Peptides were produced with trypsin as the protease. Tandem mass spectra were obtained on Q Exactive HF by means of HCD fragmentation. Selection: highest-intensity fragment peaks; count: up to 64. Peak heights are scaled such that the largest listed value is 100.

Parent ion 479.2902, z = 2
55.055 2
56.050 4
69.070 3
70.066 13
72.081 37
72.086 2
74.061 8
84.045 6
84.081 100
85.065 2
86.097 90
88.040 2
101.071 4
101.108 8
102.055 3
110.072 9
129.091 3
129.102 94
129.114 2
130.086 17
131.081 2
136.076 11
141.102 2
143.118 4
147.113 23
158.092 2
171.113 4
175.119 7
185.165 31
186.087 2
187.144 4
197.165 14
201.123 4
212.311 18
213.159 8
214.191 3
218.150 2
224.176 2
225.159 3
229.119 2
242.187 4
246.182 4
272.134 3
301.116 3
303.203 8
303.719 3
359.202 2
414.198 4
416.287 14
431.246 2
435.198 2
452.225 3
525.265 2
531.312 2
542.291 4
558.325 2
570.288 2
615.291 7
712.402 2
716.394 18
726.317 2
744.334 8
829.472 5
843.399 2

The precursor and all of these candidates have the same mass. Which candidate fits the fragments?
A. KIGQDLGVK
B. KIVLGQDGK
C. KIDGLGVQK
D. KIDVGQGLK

Choice A (KIGQDLGVK).

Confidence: near certain, 99%
What each peak is: 72.081 imm V, 84.045 imm Q-17, 84.081 imm K-17, 86.097 imm L/I, 88.040 imm D, 101.071 imm Q, 101.108 a1, 129.102 y1-18, 130.086 y1-17, 147.113 y1, 214.191 a2, 224.176 b2-18, 225.159 b2-17, 242.187 b2, 246.182 y2, 301.116 int(GQD), 303.203 y3, 414.198 int(IGQD), 416.287 y4, 525.265 b5-17, 531.312 y5, 542.291 b5, 712.402 b7, 716.394 y7, 829.472 y8